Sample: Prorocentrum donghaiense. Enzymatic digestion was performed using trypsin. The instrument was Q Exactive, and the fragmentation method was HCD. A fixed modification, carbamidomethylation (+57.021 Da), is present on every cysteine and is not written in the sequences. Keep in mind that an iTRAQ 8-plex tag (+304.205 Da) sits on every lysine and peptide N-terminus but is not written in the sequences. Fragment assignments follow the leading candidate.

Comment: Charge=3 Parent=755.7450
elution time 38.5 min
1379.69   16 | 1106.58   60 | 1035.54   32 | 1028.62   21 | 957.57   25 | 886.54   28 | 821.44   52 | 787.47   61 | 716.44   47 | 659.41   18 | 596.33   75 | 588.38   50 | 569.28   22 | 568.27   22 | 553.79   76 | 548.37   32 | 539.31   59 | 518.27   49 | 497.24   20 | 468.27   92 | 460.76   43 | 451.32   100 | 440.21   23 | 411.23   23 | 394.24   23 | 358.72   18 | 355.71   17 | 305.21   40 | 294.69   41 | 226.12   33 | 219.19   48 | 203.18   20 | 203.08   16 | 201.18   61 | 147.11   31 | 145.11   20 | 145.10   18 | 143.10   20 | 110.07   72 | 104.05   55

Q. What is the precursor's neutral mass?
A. That works out to 2264.213 Da: (m/z − 1.00728) × 3.

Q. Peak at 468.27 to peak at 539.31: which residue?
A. The spacing comes out at 71.04. That corresponds to alanine (A), residue mass 71.04.

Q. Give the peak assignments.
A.
M immonium	104.05
H immonium	110.07
int. AM	203.08
int. PQ	226.12
y(2)++	294.69
intact tag	305.21
y(4)++	358.72
y(5)++	394.24
int. PQVD	440.21
y(1)	451.32
b(1)	468.27
b(2)	539.31
y(2)	588.38
b(3)	596.33
y(3)	659.41
y(4)	716.44
y(5)	787.47
b(5)	821.44
y(6)	886.54
y(7)	957.57
y(8)	1028.62
b(7)	1035.54
b(8)	1106.58
b(11)	1379.69

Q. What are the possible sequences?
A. YAGPQVDAMAAVAGAHK
Conf.: near certain
Runners-up: none